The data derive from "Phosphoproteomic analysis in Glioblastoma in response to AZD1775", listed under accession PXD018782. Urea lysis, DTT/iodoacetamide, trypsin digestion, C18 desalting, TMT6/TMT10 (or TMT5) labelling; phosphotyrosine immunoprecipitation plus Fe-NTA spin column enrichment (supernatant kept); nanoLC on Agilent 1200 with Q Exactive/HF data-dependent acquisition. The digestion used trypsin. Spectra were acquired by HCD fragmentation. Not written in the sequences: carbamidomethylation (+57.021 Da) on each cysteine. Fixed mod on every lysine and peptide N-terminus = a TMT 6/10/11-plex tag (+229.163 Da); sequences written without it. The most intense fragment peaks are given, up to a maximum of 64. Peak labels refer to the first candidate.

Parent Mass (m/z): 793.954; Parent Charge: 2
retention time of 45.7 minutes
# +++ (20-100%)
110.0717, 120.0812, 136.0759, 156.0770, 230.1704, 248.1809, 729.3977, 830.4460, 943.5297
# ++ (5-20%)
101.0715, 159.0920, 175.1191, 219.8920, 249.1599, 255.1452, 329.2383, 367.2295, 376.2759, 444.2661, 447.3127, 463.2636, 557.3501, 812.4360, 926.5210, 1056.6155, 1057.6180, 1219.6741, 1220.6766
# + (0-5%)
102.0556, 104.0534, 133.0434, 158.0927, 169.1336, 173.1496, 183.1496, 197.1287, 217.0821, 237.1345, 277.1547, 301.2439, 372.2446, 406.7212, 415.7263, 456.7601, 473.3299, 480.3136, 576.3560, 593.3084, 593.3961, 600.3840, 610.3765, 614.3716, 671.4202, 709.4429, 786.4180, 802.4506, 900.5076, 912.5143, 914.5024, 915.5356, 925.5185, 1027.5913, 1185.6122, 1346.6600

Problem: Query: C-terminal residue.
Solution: H (histidine).

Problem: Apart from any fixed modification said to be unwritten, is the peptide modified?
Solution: No modification to report.

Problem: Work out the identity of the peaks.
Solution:
y1 156.08
y2 255.15
b1 329.24
b2 444.27
b3 557.35
b4 614.37
b5 729.40
b6 830.45
b7 943.53
b8 1056.62
b9 1219.67
y2-H2O 237.13
b6-H2O 812.44
b7-H2O 925.52
a1 301.24
a6 802.45
a7 915.54
internal-DT 217.08
internal-IY-CO 249.16
internal-IY 277.15
immonium H 110.07
immonium Y 136.08
cleaved tag 230.17
b8+i 1057.62
b9+i 1220.68

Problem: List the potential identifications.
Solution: VDIGDTIIYLVH
Conf.: 99%

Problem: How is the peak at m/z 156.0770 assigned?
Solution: The ion at m/z 156.0770 is y1, corresponding to the last residue (H), charge 1+.